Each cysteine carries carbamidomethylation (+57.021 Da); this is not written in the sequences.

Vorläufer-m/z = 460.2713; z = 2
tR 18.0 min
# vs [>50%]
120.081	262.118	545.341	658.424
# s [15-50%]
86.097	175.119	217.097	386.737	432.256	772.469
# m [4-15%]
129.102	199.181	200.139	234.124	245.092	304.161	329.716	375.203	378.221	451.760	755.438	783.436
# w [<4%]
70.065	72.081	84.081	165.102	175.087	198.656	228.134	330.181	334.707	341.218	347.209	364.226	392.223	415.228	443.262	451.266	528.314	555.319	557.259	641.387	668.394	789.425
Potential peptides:
1. FNIIKER: 0.99
Modifications: none; Molecular formula: C42H70N12O11; Monoisotopic mass: 918.5287 Da; Cleavages seen: 6 of 6; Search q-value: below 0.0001; Protein match: Uncharacterized protein (SMACR_12071, A0A8S8ZY69); Protein positions: 847-853; Species: Sordaria macrospora; Measured neutral mass: 918.528 Da
Peaks accounted for: imm(K-NH3) at 84.081 | imm(L/I) at 86.097 | imm(F) at 120.081 | y(1) at 175.119 | int. NI-CO at 200.139 | int. NI at 228.134 | a(2) at 234.124 | b(2)-NH3 at 245.092 | b(2) at 262.118 | y(2) at 304.161 | y(5)^2 at 329.716 | int. NII at 341.218 | a(3) at 347.209 | b(3) at 375.203 | y(6)-NH3^2 at 378.221 | y(6)^2 at 386.737 | y(3)-NH3 at 415.228 | y(3) at 432.256 | precursor-H2O^2 at 451.266 | precursor-NH3^2 at 451.760 | y(4)-NH3 at 528.314 | y(4) at 545.341 | y(5) at 658.424 | y(6)-NH3 at 755.438 | y(6) at 772.469

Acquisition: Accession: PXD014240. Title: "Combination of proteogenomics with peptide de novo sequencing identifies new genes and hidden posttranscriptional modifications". Sample from Sordaria macrospora. Sample details: strain: R19027 (wild type); genotype: wild type; genome: PRJNA391581; material: mycelium; time: 7 days; medium: BMM liquid medium; method: trypsin digestion, pH 8. The digest was prepared with trypsin.